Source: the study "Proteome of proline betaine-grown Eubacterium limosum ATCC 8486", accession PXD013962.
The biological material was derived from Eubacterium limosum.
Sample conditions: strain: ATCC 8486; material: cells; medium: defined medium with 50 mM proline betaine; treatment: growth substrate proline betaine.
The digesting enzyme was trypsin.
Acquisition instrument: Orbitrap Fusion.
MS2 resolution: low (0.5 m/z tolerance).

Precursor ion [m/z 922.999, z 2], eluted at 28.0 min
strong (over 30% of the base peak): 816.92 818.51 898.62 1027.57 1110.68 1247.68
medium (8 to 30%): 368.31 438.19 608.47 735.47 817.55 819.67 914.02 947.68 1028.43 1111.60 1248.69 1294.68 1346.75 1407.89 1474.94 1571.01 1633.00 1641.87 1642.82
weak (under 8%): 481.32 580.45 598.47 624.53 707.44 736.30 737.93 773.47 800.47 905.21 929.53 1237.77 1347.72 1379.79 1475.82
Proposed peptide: LVSAGAVHYEPLGLYAGK
Confidence in the match: secure
Bonds covered: 13 of 17; Neutral mass: 1843.983 Da; Order not fixed by the main ion series: L1-V2, G5-A6, P11-L12, G17-K18
Peaks accounted for: y4 (438.19) | b6-H2O (481.32) | b7-H2O (580.45) | b7 (598.47) | y6 (608.47) | y11++ (624.53) | a8 (707.44) | b8 (735.47) | b8 isotope (736.30) | y14++ (737.93) | y15++ (773.47) | y8-H2O (800.47) | y16++ (816.92) | y8 (818.51) | y8 isotope (819.67) | b9 (898.62) | precursor-H2O++ (914.02) | y9-H2O (929.53) | y9 (947.68) | b10 (1027.57) | b10 isotope (1028.43) | y10 (1110.68) | y10 isotope (1111.60) | b12 (1237.77) | y11 (1247.68) | y11 isotope (1248.69) | b13 (1294.68) | y12 (1346.75) | y12 isotope (1347.72) | a14 (1379.79) | b14 (1407.89) | y14 (1474.94) | y14 isotope (1475.82) | b15 (1571.01) | y16 (1633.00) | b16 (1641.87) | b16 isotope (1642.82)